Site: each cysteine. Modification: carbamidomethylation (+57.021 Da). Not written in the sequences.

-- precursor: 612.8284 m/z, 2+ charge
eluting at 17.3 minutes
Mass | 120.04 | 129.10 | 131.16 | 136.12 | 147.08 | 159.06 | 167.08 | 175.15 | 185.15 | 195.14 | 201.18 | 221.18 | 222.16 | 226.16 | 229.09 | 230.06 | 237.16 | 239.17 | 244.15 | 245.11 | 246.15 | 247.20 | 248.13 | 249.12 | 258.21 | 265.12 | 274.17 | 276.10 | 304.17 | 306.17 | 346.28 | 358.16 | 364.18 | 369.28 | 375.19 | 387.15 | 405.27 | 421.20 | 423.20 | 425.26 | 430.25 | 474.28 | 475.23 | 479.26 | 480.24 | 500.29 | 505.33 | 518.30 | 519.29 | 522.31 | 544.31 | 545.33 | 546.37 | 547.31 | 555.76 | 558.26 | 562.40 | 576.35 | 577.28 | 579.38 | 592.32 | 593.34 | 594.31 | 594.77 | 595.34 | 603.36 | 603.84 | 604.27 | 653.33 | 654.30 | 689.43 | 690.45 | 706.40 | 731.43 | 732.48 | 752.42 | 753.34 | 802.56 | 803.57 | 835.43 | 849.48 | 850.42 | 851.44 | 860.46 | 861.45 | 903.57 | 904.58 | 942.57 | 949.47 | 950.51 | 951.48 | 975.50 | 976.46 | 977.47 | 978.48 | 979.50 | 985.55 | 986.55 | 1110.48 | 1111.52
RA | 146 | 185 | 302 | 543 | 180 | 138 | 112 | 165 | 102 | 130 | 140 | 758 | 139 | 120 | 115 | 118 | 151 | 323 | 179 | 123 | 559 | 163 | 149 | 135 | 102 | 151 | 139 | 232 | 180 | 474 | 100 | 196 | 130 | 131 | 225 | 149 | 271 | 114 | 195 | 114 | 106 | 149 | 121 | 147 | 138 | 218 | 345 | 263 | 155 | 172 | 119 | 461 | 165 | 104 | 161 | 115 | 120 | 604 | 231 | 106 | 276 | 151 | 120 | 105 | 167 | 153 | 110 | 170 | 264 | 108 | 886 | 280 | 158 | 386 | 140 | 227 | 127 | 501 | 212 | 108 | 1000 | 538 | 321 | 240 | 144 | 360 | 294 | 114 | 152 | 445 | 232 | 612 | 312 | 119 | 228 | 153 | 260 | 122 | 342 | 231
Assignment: GTYTLIATQEK (prob. 99%)
Elemental formula: C54H89N13O19 | Precursor mass error: +2.0 ppm | Explained intensity: 27% | Bonds covered: 8 of 10 | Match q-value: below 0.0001 | Species: Nitrosopumilus maritimus | Measured neutral mass: 1223.642 Da
Peaks accounted for: y6 (689.43), y5 (576.35), immonium Y (136.12), y7 (802.56), y8 (903.57), y4 (505.33), a2 (131.16), y6+i (690.45), b4-H2O (405.27), b5-H2O (518.30), y2 (276.10), y5+i (577.28), y7+i (803.57), b4 (423.20), y1-H2O (129.10), y1 (147.08), b3-H2O (304.17), b9 (949.47), b2 (159.06), prec-H2O(2+) (603.84), y2-H2O (258.21)

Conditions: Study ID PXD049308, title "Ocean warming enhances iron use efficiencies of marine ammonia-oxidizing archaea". The sample analysed here came from Nitrosopumilus maritimus SCM1. The sample: strain: SCM1; material: whole cells; medium: trace metal clean medium with 1 mM ammonia. Enzyme: trypsin. Note that the instrument was Orbitrap Fusion. Fragments were measured at unit resolution, so match them within 0.5 m/z.